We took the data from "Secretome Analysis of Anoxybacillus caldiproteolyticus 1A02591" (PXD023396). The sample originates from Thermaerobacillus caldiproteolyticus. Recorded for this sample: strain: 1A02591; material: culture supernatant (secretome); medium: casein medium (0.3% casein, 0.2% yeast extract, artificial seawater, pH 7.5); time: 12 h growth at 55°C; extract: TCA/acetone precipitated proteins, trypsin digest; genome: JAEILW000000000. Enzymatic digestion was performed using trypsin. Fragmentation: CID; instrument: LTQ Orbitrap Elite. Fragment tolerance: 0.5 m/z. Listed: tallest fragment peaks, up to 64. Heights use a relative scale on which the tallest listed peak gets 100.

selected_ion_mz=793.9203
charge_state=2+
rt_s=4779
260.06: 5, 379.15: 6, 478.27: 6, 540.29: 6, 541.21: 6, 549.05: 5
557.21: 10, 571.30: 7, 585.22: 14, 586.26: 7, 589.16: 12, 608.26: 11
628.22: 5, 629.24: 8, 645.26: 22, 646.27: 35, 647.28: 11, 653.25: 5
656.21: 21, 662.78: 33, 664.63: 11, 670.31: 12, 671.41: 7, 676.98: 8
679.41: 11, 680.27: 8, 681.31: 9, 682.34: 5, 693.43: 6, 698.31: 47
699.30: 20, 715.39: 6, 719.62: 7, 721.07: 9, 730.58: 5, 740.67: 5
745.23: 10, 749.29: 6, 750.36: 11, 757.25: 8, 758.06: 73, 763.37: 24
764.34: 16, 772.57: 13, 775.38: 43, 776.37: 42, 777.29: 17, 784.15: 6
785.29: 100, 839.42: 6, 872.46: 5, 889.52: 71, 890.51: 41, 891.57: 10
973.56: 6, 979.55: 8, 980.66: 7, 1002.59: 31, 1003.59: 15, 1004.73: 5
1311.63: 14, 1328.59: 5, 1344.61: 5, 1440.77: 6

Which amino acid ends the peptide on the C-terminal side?
That is lysine (K).

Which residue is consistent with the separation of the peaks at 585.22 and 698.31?
That is a gap of 113.09, so it matches leucine or isoleucine (L/I) (residue mass 113.08).

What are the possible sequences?
FENGHLPAIYNALK
Conf.: firm, 99%
Alternatives: none

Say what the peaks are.
* 557.21 = a5
* 585.22 = b5
* 586.26 = b5 M+1
* 608.26 = y5
* 670.31 = a6
* 681.31 = b6-17
* 698.31 = b6
* 699.30 = b6 M+1
* 775.38 = y7-17
* 785.29 = precursor-18^2+
* 872.46 = y8-17
* 889.52 = y8
* 890.51 = y8 M+1
* 979.55 = b9
* 1002.59 = y9
* 1003.59 = y9 M+1
* 1440.77 = b13

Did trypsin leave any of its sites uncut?
No missed cleavages.

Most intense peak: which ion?
m/z 785.29 is assigned as precursor-18^2+, that is, the whole peptide after loss of water.

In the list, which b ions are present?
b5, b6, b9 and b13.

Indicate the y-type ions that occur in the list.
y5, y8 and y9.